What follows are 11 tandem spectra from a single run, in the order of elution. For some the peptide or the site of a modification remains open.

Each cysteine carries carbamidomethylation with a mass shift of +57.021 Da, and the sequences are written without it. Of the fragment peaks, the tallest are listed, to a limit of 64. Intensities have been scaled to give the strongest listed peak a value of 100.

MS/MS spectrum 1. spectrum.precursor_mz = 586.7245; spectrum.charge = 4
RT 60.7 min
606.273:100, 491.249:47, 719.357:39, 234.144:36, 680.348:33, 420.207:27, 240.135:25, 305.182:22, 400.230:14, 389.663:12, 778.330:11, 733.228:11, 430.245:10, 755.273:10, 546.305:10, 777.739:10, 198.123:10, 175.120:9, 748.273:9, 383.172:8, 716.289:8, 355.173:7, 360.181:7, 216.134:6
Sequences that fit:
1) EKSDSDS[Phospho]DDGHDDAALDADASK (0.35)
2) EKSDS[Phospho]DSDDGHDDAALDADASK (0.30)
3) EKS[Phospho]DSDSDDGHDDAALDADASK (0.25)
Annotated peaks under the best match:
606.273:100 (y6), 491.249:47 (y5), 719.357:39 (y7), 234.144:36 (y2), 680.348:33 (?), 420.207:27 (y4), 240.135:25 (b2-H2O), 305.182:22 (y3), 400.230:14 (?), 389.663:12 (?), 778.330:11 (?), 733.228:11 (b13-H2O++), 430.245:10 (?), 755.273:10 (?), 546.305:10 (?), 777.739:10 (b14++), 198.123:10 (?), 175.120:9 (?), 748.273:9 (?), 383.172:8 (?), 716.289:8 (?), 355.173:7 (?), 360.181:7 (y7++), 216.134:6 (y2-H2O)

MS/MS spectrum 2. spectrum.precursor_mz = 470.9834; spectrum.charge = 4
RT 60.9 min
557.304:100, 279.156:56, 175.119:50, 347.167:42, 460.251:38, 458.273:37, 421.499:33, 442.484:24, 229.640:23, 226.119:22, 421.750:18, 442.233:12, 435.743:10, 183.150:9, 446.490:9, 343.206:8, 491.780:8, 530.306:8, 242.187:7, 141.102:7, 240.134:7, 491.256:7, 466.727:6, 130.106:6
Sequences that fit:
1) KLSES[Phospho]EKEANKPLGDR (0.45)
2) KLS[Phospho]ESEKEANKPLGDR (0.45)
Annotated peaks under the best match:
557.304:100 (y5), 279.156:56 (y5++), 175.119:50 (y1), 347.167:42 (y3), 460.251:38 (y4), 458.273:37 (?), 421.499:33 (?), 442.484:24 (?), 229.640:23 (?), 226.119:22 (?), 421.750:18 (?), 442.233:12 (?), 435.743:10 (y8++), 183.150:9 (?), 446.490:9 (precursor-H3PO4++++), 343.206:8 (y6++), 491.780:8 (?), 530.306:8 (?), 242.187:7 (b2), 141.102:7 (?), 240.134:7 (?), 491.256:7 (y9-H2O++), 466.727:6 (precursor-NH3++++), 130.106:6 (?)

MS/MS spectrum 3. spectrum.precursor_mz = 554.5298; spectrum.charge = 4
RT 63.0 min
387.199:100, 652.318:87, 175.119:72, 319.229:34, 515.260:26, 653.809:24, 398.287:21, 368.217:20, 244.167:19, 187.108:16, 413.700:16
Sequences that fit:
1) IRKS[Phospho]VVEQNQSTIHQPDR (0.40)
2) IRKSVVEQNQS[Phospho]TIHQPDR (0.35)
3) IRKSVVEQNQST[Phospho]IHQPDR (0.15)
Annotated peaks under the best match:
387.199:100 (y3), 652.318:87 (y5), 175.119:72 (y1), 319.229:34 (?), 515.260:26 (y4), 653.809:24 (y11-NH3++), 398.287:21 (b3), 368.217:20 (?), 244.167:19 (?), 187.108:16 (?), 413.700:16 (?)

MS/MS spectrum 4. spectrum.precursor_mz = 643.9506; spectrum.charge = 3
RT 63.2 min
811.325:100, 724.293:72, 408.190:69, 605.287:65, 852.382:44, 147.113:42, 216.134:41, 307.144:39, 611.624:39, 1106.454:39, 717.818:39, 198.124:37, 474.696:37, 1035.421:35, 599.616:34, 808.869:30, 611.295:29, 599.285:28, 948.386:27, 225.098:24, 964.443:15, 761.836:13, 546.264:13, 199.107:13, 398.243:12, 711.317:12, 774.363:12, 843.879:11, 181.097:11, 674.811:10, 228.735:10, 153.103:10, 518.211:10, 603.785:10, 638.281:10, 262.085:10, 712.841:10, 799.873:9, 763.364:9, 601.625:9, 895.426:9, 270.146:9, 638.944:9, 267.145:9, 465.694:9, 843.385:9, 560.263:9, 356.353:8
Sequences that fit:
1) KSS[Phospho]LSQIASHSGGSDTCK (0.90)
2) KS[Phospho]SLSQIASHSGGSDTCK (0.05)
Matched intensity: 80%
Order taken from the database: K1-S2, S5-Q6, G12-D15
Annotated peaks under the best match:
811.325:100 (y8), 724.293:72 (y7), 408.190:69 (y3), 605.287:65 (?), 852.382:44 (y17-H3PO4++), 147.113:42 (y1), 216.134:41 (b2), 307.144:39 (y2), 611.624:39 (precursor-H3PO4+++ M+1), 1106.454:39 (y11), 717.818:39 (y14++), 198.124:37 (b2-H2O), 474.696:37 (y9++), 1035.421:35 (y10), 599.616:34 (?), 808.869:30 (y16-H3PO4++), 611.295:29 (precursor-H3PO4+++), 599.285:28 (?), 948.386:27 (y9), 225.098:24 (int SH), 964.443:15 (b9-H2O), 761.836:13 (b15++), 546.264:13 (?), 199.107:13 (b2-NH3), 398.243:12 (b4-H3PO4), 711.317:12 (b6), 774.363:12 (y15++), 843.879:11 (b17-H3PO4++ M+1), 181.097:11 (?), 674.811:10 (?), 228.735:10 (?), 153.103:10 (?), 518.211:10 (y10++), 603.785:10 (b11++), 638.281:10 (precursor-NH3+++), 262.085:10 (int TC), 712.841:10 (b15-H3PO4++), 799.873:9 (?), 763.364:9 (b16-H3PO4++), 601.625:9 (?), 895.426:9 (b8), 270.146:9 (?), 638.944:9 (?), 267.145:9 (?), 465.694:9 (y9-H2O++), 843.385:9 (b17-H3PO4++), 560.263:9 (b10++), 356.353:8 (?)

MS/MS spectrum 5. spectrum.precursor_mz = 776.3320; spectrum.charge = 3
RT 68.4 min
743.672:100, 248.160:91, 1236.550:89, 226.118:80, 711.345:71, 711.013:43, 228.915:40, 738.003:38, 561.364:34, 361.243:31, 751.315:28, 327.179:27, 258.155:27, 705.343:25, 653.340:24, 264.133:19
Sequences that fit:
1) RTS[Phospho]S[Phospho]GSLNKGDSEDGDVTLTK (0.35)
2) RTS[Phospho]SGS[Phospho]LNKGDSEDGDVTLTK (0.30)
3) RTSS[Phospho]GS[Phospho]LNKGDSEDGDVTLTK (0.10)
4) something unlisted (0.25)
Annotated peaks under the best match:
743.672:100 (precursor-H3PO4+++), 248.160:91 (y2), 1236.550:89 (y12), 226.118:80 (?), 711.345:71 (?), 711.013:43 (?), 228.915:40 (?), 738.003:38 (?), 561.364:34 (y5), 361.243:31 (y3), 751.315:28 (b7-H3PO4), 327.179:27 (b3-H3PO4), 258.155:27 (b2), 705.343:25 (?), 653.340:24 (?), 264.133:19 (?)

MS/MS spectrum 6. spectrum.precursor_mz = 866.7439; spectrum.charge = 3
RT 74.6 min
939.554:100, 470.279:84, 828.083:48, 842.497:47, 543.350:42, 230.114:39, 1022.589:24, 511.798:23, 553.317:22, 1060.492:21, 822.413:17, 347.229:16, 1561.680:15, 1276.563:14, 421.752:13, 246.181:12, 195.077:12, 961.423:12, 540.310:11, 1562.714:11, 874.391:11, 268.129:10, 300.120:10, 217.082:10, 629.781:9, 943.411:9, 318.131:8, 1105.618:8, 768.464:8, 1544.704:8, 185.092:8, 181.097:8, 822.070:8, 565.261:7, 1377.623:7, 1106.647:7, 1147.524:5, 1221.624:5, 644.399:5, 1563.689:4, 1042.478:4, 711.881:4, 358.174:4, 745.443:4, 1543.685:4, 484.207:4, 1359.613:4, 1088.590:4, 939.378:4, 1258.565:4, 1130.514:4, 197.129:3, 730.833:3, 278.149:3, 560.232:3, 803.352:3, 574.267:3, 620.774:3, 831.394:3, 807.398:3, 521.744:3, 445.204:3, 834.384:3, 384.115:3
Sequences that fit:
1) TQQSDKDASVSETTT[Phospho]PPTTPVTVK (0.95)
Matched intensity: 70%
Order taken from the database: T1-Q2, K6-D7, T14-T15, P20-V21, V23-K24
Annotated peaks:
939.554:100 (y9), 470.279:84 (y9++), 828.083:48 (?), 842.497:47 (y8), 543.350:42 (y5), 230.114:39 (b2), 1022.589:24 (y10-H3PO4), 511.798:23 (y10-H3PO4++), 553.317:22 (?), 1060.492:21 (b10), 822.413:17 (?), 347.229:16 (y3), 1561.680:15 (?), 1276.563:14 (b12), 421.752:13 (y8++), 246.181:12 (y2), 195.077:12 (?), 961.423:12 (b9), 540.310:11 (?), 1562.714:11 (?), 874.391:11 (b8), 268.129:10 (?), 300.120:10 (int SET-H2O), 217.082:10 (int SE), 629.781:9 (b12-H2O++), 943.411:9 (b9-H2O), 318.131:8 (int SET), 1105.618:8 (?), 768.464:8 (?), 1544.704:8 (?), 185.092:8 (?), 181.097:8 (?), 822.070:8 (?), 565.261:7 (b11-H2O++), 1377.623:7 (b13), 1106.647:7 (?), 1147.524:5 (b11), 1221.624:5 (y11), 644.399:5 (y6), 1563.689:4 (?), 1042.478:4 (b10-H2O), 711.881:4 (?), 358.174:4 (b3), 745.443:4 (y7), 1543.685:4 (?), 484.207:4 (?), 1359.613:4 (b13-H2O), 1088.590:4 (?), 939.378:4 (?), 1258.565:4 (b12-H2O), 1130.514:4 (?), 197.129:3 (int PV), 730.833:3 (b14-H2O++), 278.149:3 (?), 560.232:3 (b5), 803.352:3 (b7), 574.267:3 (b11++), 620.774:3 (?), 831.394:3 (?), 807.398:3 (?), 521.744:3 (b10-H2O++), 445.204:3 (b4), 834.384:3 (?), 384.115:3 (int TTT[Phospho])

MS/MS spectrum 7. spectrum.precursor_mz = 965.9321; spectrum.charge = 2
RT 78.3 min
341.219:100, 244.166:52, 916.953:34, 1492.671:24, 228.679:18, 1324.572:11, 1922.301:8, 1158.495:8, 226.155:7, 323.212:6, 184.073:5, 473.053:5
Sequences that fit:
1) YSDYDGTSRLPS[Phospho]PAPPK (0.80)
2) something unlisted (0.20)
Annotated peaks:
341.219:100 (y3), 244.166:52 (y2), 916.953:34 (precursor-H3PO4++), 1492.671:24 (b14-H3PO4), 228.679:18 (?), 1324.572:11 (b12-H3PO4), 1922.301:8 (?), 1158.495:8 (b10), 226.155:7 (y2-H2O), 323.212:6 (?), 184.073:5 (?), 473.053:5 (?)

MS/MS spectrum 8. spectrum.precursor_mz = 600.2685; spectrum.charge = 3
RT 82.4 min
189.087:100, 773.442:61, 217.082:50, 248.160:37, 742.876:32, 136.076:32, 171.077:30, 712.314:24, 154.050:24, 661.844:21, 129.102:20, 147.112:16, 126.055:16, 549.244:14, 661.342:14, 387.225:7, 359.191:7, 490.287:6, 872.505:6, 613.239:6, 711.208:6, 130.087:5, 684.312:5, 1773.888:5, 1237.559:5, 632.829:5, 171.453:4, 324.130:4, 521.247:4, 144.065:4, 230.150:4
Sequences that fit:
1) SEYGS[Phospho]EGHVPSVIETK (0.99)
Matched intensity: 74%
Order taken from the database: S1-E2, Y3-H8, P10-V12, I13-E14
Annotated peaks:
189.087:100 (a2), 773.442:61 (y7), 217.082:50 (b2), 248.160:37 (y2), 742.876:32 (y14-H3PO4++), 136.076:32 (imm. Y), 171.077:30 (?), 712.314:24 (?), 154.050:24 (?), 661.844:21 (y13-H3PO4++ M+1), 129.102:20 (y1-H2O), 147.112:16 (y1), 126.055:16 (?), 549.244:14 (?), 661.342:14 (y13-H3PO4++), 387.225:7 (y7++), 359.191:7 (y3-H2O), 490.287:6 (y4), 872.505:6 (y8), 613.239:6 (?), 711.208:6 (?), 130.087:5 (y1-NH3), 684.312:5 (?), 1773.888:5 (?), 1237.559:5 (?), 632.829:5 (y12-H3PO4++), 171.453:4 (?), 324.130:4 (int EGH), 521.247:4 (?), 144.065:4 (?), 230.150:4 (y2-H2O)

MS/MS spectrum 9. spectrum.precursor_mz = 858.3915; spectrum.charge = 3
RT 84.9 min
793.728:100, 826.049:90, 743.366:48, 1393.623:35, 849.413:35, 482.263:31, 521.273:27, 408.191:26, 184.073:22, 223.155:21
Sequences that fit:
1) QKSKS[Phospho]DQNLASNDDIVDNLGGM[Oxidation]K (0.20)
2) QKS[Phospho]KSDQNLASNDDIVDNLGGM[Oxidation]K (0.20)
3) QKSKSDQNLAS[Phospho]NDDIVDNLGGM[Oxidation]K (0.15)
4) something unlisted (0.45)
Annotated peaks under the best match:
793.728:100 (?), 826.049:90 (?), 743.366:48 (?), 1393.623:35 (y13), 849.413:35 (y8), 482.263:31 (?), 521.273:27 (y5), 408.191:26 (y4), 184.073:22 (?), 223.155:21 (?)

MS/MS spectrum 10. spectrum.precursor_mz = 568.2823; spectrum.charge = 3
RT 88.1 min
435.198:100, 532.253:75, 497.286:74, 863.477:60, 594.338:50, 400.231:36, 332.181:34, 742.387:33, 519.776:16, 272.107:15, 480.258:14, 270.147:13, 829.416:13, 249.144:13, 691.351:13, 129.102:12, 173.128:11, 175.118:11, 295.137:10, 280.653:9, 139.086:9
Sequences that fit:
1) RYDPPISIS[Phospho]PPPQR (0.99)
Matched intensity: 83%
Order taken from the database: R1-D3, P5-I6, I8-S9, P12-Q13
Annotated peaks:
435.198:100 (b3), 532.253:75 (b4), 497.286:74 (y4), 863.477:60 (y8-H3PO4), 594.338:50 (y5), 400.231:36 (y3), 332.181:34 (y6-H3PO4++), 742.387:33 (b6), 519.776:16 (?), 272.107:15 (?), 480.258:14 (y4-NH3), 270.147:13 (?), 829.416:13 (b7), 249.144:13 (y4++), 691.351:13 (?), 129.102:12 (?), 173.128:11 (?), 175.118:11 (y1), 295.137:10 (?), 280.653:9 (?), 139.086:9 (?)

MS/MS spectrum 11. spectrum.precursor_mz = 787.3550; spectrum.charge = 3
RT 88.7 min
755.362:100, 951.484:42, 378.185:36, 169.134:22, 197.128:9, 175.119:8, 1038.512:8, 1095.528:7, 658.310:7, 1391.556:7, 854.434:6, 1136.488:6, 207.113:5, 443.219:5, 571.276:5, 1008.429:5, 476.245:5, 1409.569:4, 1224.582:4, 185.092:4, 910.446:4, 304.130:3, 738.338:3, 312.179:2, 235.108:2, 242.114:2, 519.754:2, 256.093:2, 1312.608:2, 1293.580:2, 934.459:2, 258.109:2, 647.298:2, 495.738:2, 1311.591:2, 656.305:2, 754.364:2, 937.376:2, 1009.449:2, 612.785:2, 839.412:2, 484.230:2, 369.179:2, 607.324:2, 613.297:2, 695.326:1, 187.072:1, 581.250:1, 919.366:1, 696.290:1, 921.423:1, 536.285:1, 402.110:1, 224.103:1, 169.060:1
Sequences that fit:
1) SFS[Phospho]PTHSLAGAEGSPVPSQMHR (0.95)
Matched intensity: 95%
Order taken from the database: S1-F2, P4-L8, G10-A11
Annotated peaks:
755.362:100 (y6), 951.484:42 (y8), 378.185:36 (y6++), 169.134:22 (int PV-CO), 197.128:9 (int PV), 175.119:8 (y1), 1038.512:8 (y9), 1095.528:7 (y10), 658.310:7 (y5), 1391.556:7 (b14-H2O), 854.434:6 (y7), 1136.488:6 (b11), 207.113:5 (a2), 443.219:5 (y3), 571.276:5 (y4), 1008.429:5 (b9), 476.245:5 (y8++), 1409.569:4 (b14), 1224.582:4 (y11), 185.092:4 (int SP), 910.446:4 (b9-H3PO4), 304.130:3 (b3-H3PO4), 738.338:3 (y6-NH3), 312.179:2 (y2), 235.108:2 (b2), 242.114:2 (int GSP), 519.754:2 (y9++), 256.093:2 (?), 1312.608:2 (?), 1293.580:2 (?), 934.459:2 (y8-NH3), 258.109:2 (int GAE), 647.298:2 (?), 495.738:2 (?), 1311.591:2 (b14-H3PO4), 656.305:2 (b14-H3PO4++), 754.364:2 (b16-H3PO4++), 937.376:2 (b8), 1009.449:2 (?), 612.785:2 (y11++), 839.412:2 (b8-H3PO4), 484.230:2 (b10-H3PO4++), 369.179:2 (y6-H2O++), 607.324:2 (int PTHSLA), 613.297:2 (?), 695.326:1 (?), 187.072:1 (int EG), 581.250:1 (int PSQMH), 919.366:1 (b8-H2O), 696.290:1 (b14-H2O++), 921.423:1 (?), 536.285:1 (int PTHSL), 402.110:1 (b3), 224.103:1 (int GSP-H2O), 169.060:1 (int EG-H2O)

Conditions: The sample was sourced from Caenorhabditis elegans. The study asks how C. elegans encodes a learned salt concentration, and seeks neuronal targets of the kinase PKC-1. Neuron-specific proteins were biotinylated by pan-neuronal TurboID and enriched with streptavidin. Total and phosphopeptide profiles were then compared between pkc-1 loss-of-function mutants and worms expressing gain-of-function pkc-1 pan-neuronally, in triplicate. Sample details: material: whole animals, neuronal proteins labelled by TurboID; genotype: pan-neuronal pkc-1(A160E) gain of function; pan-neuronal TurboID; time: young adult; extract: streptavidin-enriched proteins, phosphopeptides. Proteolytic enzyme: trypsin. The spectra come from Q Exactive HF, and fragmentation was by HCD.